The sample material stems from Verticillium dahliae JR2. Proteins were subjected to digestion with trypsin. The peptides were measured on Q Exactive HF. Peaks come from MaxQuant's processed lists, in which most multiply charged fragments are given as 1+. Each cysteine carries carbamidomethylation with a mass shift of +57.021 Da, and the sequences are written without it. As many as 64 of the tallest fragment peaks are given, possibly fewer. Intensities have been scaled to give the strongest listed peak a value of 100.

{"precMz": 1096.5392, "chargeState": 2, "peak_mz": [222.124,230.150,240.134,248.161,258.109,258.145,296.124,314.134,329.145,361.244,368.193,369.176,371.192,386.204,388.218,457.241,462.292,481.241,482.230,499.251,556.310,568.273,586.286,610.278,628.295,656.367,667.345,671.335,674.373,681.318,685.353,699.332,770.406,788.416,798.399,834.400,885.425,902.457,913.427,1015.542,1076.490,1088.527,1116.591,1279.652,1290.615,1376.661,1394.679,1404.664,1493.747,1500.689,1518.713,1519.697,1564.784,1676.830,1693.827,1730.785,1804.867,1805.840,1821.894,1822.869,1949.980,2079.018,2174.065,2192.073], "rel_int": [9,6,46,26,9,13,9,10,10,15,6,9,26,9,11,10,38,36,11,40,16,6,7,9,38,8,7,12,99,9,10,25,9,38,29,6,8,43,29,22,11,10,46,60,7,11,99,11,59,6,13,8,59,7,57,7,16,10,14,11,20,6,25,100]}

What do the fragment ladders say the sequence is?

Charge 2+ and m/z 1096.5392 put the neutral mass of the precursor at 2191.064 Da.

y series, read from the C-terminus, beginning at water plus a proton (19.018):
y2 248.161: +229.143 = maybe K + T; order not shown
y3 361.244: +113.083 = L/I
y4 462.292: +101.048 = T
y6 674.373: +212.081 = maybe D + P; order not shown
y7 788.416: +114.043 = N
y8 902.457: +114.041 = N
y9 1015.542: +113.085 = L/I
y10 1116.591: +101.049 = T
y11 1279.652: +163.061 = Y
y12 1394.679: +115.027 = D
y13 1493.747: +99.068 = V
y14 1564.784: +71.037 = A
y15 1693.827: +129.043 = E
y16 1821.894: +128.067 = Q
y17 1949.980: +128.086 = K
y18 2079.018: +129.038 = E
Whole peptide (MH+) minus the last y ion: 113.05 = A with the terminal +42.01

b ladder from the N-terminus, baseline proton = 1.007:
b? 371.192: +370.185 = an unassigned stretch
b? 499.251: +128.059 = Q
b? 628.295: +129.044 = E
b? 699.332: +71.037 = A
b? 798.399: +99.067 = V
b? 913.427: +115.028 = D
b? 1076.490: +163.063 = Y
b? 1290.615: +214.125 = maybe L/I + T; order not shown
b? 1404.664: +114.049 = N
b? 1518.713: +114.049 = N
b? 1730.785: +212.072 = maybe D + P; order not shown

From these steps alone: [+42.0106]-AEKQEAVDYTLNN[212.072 Da]TL[229.143 Da]. L = Leu or Ile.

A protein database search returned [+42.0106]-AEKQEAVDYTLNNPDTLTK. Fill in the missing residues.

PD accounts for the 212.072 gap (calc. 212.080).
TK accounts for the 229.143 gap (calc. 229.143).
Its calculated mass is 2191.064 Da, and the precursor gives 2191.064.

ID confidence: very strong
What each peak is: y2-H2O at 230.15 | int EK-H2O at 240.13 | y2 at 248.16 | int QE at 258.11 | int EK at 258.15 | int PDT-H2O at 296.12 | int PDT at 314.13 | int QEA at 329.15 | y3 at 361.24 | int EKQ-H2O at 368.19 | b3 at 371.19 | int EKQ at 386.20 | int KQEA at 457.24 | y4 at 462.29 | b4-H2O at 481.24 | b4 at 499.25 | b5-H2O at 610.28 | b5 at 628.30 | y6-H2O at 656.37 | a6 at 671.34 | y6 at 674.37 | b6-H2O at 681.32 | b6 at 699.33 | y7-H2O at 770.41 | y7 at 788.42 | b7 at 798.40 | y8-NH3 at 885.43 | y8 at 902.46 | b8 at 913.43 | y9 at 1015.54 | b9 at 1076.49 | y10 at 1116.59 | y11 at 1279.65 | b11 at 1290.62 | y12-H2O at 1376.66 | y12 at 1394.68 | b12 at 1404.66 | y13 at 1493.75 | b13-H2O at 1500.69 | b13 at 1518.71 | y14 at 1564.78 | y15 at 1693.83 | b15 at 1730.79 | y16-NH3 at 1804.87 | y16 at 1821.89 | y17 at 1949.98 | y18 at 2079.02 | parent at 2192.07